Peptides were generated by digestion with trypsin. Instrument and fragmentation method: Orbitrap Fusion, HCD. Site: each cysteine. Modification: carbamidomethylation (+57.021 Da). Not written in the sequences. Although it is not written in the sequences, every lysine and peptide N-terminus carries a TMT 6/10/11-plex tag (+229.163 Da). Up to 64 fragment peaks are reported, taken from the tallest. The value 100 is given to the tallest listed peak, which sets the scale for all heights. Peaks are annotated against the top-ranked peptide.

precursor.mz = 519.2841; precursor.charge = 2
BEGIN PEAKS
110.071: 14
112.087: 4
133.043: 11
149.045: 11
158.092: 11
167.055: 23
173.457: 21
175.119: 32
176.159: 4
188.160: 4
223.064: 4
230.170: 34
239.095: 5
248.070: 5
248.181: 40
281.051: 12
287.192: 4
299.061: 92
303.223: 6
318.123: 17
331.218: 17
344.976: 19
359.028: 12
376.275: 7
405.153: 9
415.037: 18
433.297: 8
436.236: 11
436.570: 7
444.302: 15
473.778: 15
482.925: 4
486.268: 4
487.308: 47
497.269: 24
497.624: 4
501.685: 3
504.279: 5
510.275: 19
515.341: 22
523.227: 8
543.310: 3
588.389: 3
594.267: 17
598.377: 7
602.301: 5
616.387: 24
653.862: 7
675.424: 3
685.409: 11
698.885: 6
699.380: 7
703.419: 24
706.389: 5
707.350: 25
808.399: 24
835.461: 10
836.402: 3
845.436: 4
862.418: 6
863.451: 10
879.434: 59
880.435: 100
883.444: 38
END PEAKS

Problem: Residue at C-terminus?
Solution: The residue is arginine (R).

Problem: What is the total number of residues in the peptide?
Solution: It has 7 residues.

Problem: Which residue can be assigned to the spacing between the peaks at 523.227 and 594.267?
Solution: gap=71.040; residue=alanine (A); residue mass=71.037

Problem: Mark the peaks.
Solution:
175.12	y1+
523.23	y4+
594.27	y5+
707.35	y6+
331.22	b1+
444.30	b2+
515.34	b3+
616.39	b4+
703.42	b5+
863.45	b6+
158.09	y1-NH3+
318.12	y2-NH3+
405.15	y3-NH3+
598.38	b4-H2O+
685.41	b5-H2O+
845.44	b6-H2O+
303.22	a1+
588.39	a4+
675.42	a5+
835.46	a6+
510.28	precursor-H2O++
112.09	immonium R-NH3
133.04	immonium C(cam)
230.17	intact tag

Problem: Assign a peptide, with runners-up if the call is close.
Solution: {"TLATSCR": "confident, 99%"}